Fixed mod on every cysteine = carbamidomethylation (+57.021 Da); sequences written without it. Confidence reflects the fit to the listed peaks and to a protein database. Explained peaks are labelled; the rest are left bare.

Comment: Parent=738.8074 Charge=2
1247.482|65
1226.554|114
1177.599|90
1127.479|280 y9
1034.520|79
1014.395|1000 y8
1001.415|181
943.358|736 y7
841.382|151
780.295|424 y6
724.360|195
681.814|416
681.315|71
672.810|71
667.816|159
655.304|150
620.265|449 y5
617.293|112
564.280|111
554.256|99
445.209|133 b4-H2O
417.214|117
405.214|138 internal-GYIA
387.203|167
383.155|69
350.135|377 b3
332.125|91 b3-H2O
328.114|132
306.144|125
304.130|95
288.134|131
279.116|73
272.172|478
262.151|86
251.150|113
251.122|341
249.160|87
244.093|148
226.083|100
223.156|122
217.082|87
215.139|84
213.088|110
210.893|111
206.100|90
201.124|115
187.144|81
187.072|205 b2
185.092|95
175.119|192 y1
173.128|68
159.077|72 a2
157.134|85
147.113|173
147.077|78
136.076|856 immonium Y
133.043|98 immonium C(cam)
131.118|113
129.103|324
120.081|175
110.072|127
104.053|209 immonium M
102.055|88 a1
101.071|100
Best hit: EGYIAYCPCMGR
Reliability: 99%
PTMs: only the fixed ones
Molecular formula: C62H93N17O19S3
Calculated monoisotopic mass: 1475.5996 Da
Precursor error: +0.5 ppm
Intensity explained: 45%
Cleavages seen: 7 of 11
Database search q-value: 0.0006
Order not fixed by the main ion series: E1-G2, P8-G11

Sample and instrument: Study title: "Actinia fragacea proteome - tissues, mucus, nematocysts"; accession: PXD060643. The biological source of the sample is Actinia fragacea. Conditions of this sample: extract: SDT buffer protein extract, trypsin digest. Enzymatic digestion was performed using trypsin. Spectra from Q Exactive HF, fragmentation method HCD.